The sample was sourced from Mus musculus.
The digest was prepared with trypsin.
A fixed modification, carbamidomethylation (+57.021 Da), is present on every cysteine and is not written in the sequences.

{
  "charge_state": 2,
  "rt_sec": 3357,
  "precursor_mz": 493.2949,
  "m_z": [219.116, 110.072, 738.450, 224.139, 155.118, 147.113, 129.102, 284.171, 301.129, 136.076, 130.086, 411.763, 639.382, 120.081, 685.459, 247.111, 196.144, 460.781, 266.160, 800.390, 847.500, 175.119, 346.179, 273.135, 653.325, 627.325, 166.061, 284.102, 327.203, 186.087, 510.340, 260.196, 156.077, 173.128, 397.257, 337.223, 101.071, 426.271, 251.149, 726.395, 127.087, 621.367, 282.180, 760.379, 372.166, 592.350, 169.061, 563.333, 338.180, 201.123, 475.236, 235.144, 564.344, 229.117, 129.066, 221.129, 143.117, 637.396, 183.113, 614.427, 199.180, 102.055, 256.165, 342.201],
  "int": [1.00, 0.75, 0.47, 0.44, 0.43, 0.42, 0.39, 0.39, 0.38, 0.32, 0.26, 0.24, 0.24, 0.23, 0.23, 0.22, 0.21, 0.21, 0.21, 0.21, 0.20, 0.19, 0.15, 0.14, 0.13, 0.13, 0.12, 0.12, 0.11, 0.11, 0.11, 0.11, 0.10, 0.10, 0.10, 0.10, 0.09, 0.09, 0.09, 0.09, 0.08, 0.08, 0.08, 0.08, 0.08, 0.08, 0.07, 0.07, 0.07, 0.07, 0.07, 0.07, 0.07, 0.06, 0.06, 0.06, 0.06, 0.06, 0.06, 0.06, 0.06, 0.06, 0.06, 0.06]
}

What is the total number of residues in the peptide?
9 residues in total.

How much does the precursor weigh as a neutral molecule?
984.575 Da, where the mass equals 2 times (m/z − 1.00728).

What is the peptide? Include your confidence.
YHAALAVIK
Match confidence: confident, 99%

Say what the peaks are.
110.07 H immonium, 147.11 y1, 129.10 y1-H2O, 301.13 b2, 136.08 Y immonium, 130.09 y1-NH3, 411.76 y8²⁺, 685.46 y7, 273.14 a2, 627.33 b6, 327.20 int. AALA, 260.20 y2, 726.40 b7, 372.17 b3, 614.43 y6, 256.17 int. AAL
Likely interfering peptide: M(+15.99)VVELLHK, 2+, precursor 492.78. Ions: 247.11 b2, 284.17 y2, 346.18 b3, 397.26 y3, 510.34 y4, 639.38 y5, 738.45 y6